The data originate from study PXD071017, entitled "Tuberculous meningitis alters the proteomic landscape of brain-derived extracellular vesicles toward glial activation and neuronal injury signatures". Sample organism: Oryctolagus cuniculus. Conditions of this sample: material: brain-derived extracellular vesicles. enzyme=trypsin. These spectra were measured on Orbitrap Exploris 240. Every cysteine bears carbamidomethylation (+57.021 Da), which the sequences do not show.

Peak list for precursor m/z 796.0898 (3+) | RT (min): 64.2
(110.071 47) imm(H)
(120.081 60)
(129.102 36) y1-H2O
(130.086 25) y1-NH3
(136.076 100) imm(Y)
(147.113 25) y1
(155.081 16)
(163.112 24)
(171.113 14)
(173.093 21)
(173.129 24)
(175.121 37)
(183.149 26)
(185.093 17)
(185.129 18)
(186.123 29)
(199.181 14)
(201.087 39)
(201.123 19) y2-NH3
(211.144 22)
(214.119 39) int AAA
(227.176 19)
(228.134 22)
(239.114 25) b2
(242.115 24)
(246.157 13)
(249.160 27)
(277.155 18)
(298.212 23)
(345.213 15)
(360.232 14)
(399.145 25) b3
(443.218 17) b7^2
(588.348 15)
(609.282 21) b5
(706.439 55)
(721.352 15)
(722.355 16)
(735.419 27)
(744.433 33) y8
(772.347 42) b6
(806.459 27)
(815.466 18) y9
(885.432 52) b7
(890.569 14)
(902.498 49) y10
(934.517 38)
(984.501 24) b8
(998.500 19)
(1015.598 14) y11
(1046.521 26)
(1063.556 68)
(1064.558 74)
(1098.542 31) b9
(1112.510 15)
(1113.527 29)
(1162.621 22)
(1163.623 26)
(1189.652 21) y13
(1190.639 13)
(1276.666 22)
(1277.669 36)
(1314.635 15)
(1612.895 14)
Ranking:
1. THCPIYLVNVSSISAGDVIAAAK, 99%
Mass error: +4.7 ppm
Intensity explained: 37%
Source protein: Dihydropyrimidinase-related protein 5 (DPYSL5, A0A5F9DL31)
Protein's organism: Oryctolagus cuniculus